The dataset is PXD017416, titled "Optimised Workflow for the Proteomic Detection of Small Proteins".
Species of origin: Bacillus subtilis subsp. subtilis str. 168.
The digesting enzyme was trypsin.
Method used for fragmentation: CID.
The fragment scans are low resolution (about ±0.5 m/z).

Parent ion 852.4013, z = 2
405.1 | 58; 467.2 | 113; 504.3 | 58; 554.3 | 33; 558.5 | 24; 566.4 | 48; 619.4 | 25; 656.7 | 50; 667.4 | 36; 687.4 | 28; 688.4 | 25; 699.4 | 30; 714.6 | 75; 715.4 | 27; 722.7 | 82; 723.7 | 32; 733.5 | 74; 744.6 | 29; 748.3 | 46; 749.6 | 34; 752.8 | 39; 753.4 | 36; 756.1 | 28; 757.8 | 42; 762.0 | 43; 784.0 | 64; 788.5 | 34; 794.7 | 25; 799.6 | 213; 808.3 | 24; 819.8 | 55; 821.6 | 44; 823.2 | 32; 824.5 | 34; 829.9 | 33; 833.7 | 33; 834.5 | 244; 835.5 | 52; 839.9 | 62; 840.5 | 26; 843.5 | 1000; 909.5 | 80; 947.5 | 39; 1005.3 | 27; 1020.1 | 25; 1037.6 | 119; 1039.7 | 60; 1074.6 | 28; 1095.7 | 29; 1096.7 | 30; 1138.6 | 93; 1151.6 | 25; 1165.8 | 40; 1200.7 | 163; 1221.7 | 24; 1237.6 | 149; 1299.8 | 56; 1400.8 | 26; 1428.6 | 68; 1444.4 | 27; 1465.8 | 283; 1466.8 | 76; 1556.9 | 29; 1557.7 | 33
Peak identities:
mz,ion
843.5,prec-H2O 2+
1200.7,y9
1237.6,b10
1037.6,y8
467.2,y3
1138.6,b9
909.5,y7
1428.6,y11
1039.7,b8
405.1,b3
504.3,b4
1299.8,y10
566.4,y4
667.4,b5
788.5,y12 2+
1557.7,y12-H2O
1400.8,b11
Likeliest peptide: [+57.0215]-AFEVYQDEVVYER, fairly high
PTMs: carbamidomethylation on the N-terminus | Chemical formula: C77H110N18O26 | Calculated monoisotopic mass: 1702.7839 Da | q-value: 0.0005 | Source protein: CTP synthase (pyrG, P13242) | Location: 446-458 | Species: Bacillus subtilis